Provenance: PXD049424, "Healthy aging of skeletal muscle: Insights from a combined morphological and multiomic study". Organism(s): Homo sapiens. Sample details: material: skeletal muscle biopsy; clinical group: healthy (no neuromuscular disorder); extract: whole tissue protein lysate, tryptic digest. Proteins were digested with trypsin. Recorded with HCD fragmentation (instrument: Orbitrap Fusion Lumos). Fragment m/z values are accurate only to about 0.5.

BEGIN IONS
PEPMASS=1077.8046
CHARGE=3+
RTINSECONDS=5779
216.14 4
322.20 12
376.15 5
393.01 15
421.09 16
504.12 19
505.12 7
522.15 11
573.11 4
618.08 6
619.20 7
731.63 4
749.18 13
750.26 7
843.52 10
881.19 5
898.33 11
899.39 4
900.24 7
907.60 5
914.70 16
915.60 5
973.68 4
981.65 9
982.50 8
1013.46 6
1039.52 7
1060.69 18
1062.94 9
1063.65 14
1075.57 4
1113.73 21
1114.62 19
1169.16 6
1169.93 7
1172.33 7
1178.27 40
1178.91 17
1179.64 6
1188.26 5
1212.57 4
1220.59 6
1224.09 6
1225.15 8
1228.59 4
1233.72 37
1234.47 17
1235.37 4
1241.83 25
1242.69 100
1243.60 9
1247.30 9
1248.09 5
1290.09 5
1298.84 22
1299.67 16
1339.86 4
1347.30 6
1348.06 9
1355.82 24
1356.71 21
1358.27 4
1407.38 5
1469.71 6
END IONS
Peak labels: 322.20 is y2, 393.01 is a3, 421.09 is b3, 504.12 is b4-H2O, 522.15 is b4, 619.20 is b5-NH3, 749.18 is b6, 750.26 is b6 isotope, 843.52 is y13^2+, 898.33 is y6, 899.39 is y6 isotope, 981.65 is y15^2+, 1013.46 is y7, 1062.94 is y16^2+, 1113.73 is y17^2+, 1169.16 is y18-H2O^2+, 1178.27 is y18^2+, 1241.83 is y19^2+, 1298.84 is y20^2+, 1355.82 is y21^2+
Proposed sequence: C(pyrocam)NYTNIQETYFEVTELTEDQRYEFR
ID confidence: 0.40
Next best: none found
Observed mass: 3230.392 Da